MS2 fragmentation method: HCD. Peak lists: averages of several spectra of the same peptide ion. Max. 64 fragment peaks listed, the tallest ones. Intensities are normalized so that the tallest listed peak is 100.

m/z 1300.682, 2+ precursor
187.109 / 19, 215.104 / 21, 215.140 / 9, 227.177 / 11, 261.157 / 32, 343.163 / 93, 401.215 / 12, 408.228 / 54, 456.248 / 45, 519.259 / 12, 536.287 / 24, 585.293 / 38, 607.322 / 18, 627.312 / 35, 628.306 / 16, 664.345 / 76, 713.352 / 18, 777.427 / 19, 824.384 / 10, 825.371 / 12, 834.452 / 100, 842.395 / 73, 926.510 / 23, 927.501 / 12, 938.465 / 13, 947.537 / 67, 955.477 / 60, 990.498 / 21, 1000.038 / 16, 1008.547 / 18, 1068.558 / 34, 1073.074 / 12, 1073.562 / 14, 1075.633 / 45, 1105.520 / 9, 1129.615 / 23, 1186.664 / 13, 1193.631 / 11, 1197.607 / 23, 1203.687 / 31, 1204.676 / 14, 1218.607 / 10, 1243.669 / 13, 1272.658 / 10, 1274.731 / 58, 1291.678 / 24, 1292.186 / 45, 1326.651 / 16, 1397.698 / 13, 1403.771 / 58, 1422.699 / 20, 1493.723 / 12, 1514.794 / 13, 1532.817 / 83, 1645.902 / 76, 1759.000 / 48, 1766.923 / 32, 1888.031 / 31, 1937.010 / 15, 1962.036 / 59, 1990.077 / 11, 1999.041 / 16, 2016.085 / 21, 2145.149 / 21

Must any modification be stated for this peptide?
No, none to report.

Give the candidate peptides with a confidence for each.
  DVQLEQELLEEAQKLGLGAQFGGK - 0.99

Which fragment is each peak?
834.452: y9, 343.163: b3, 1532.817: y15, 1645.902: y16, 664.345: y7, 842.395: b7, 947.537: y10, 955.477: b8, 1274.731: y13, 1403.771: y14, 408.228: y4, 1759.000: y17, 456.248: b4, 1292.186: p-NH3^2+, 1075.633: y11, 585.293: b5, 1068.558: b9, 1766.923: b15, 261.157: y3, 1203.687: y12, 1888.031: y18, 536.287: y5, 1291.678: p-H2O^2+, 1197.607: b10, 1129.615: y21^2+, 215.104: b2, 2016.085: y19, 2145.149: y20, 777.427: y8, 187.109: a2, 607.322: y6, 1008.547: y19^2+, 713.352: b6, 1000.038: y19-NH3^2+, 1326.651: b11, 1073.562: y20^2+ 13C, 1204.676: y12 13C, 1186.664: y12-NH3, 1514.794: y15-H2O, 1397.698: b12, 1073.074: y20^2+, 519.259: y5-NH3, 825.371: b7-NH3, 1193.631: y22^2+, 227.177: int(LL), 824.384: b7-H2O

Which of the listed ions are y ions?
y3, y4, y5, y6, y7, y8, y9, y10, y11, y12, y13, y14, y15, y16, y17, y18, y19, y20, y21 and y22.